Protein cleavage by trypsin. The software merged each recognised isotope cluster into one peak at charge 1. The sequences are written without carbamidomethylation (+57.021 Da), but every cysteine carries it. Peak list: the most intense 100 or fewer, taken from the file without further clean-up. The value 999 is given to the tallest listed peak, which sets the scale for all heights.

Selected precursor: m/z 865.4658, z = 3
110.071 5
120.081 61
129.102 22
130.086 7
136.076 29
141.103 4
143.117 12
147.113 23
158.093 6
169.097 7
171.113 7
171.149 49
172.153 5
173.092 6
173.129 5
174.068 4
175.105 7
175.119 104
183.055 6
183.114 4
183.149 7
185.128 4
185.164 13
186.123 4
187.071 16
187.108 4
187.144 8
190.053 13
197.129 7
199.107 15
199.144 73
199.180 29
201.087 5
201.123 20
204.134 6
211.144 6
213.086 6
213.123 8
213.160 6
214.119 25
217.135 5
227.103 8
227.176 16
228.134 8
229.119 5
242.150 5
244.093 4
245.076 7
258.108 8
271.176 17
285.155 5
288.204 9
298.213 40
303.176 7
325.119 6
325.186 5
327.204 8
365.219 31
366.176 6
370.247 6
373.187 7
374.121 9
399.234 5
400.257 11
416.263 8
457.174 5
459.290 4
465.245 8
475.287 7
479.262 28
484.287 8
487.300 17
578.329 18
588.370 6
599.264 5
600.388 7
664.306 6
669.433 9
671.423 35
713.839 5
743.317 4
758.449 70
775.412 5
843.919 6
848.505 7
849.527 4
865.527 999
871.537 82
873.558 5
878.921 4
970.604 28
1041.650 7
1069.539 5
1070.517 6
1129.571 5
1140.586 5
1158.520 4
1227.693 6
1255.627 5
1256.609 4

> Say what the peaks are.
mz,ion
175.119,y1 +R
303.176,y2 +Q
416.263,y3 +L
487.300,y4 +A
600.388,y5 +L
671.423,y6 +A
758.449,y7 +S
871.537,y8 +L
970.604,y9 +V
1041.650,y10 +A
1227.693,y12 +GE
199.144,b2 +VV
298.213,b3 +V
1069.539,b9
1140.586,b10 +A
158.093,y1-NH3
399.234,y3-NH3
171.149,a2
143.117,internal GL-CO
171.113,internal GL
173.092,internal EA-CO
173.129,internal LS-CO
183.114,internal LS-H2O
185.128,internal AL
185.164,internal VL-CO
187.071,internal GE
201.087,internal EA
201.123,internal LS
213.160,internal VL
228.134,internal GGL
229.119,internal VE
242.150,internal LQ
245.076,internal ED
258.108,internal GEA
285.155,internal GGLG
110.071,immonium H
136.076,immonium Y
172.153,a2 M+1

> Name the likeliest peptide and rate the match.
VVVVEDHYQAGGLGEAVLSALALQR, 99%

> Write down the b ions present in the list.
b2, b3, b9 and b10.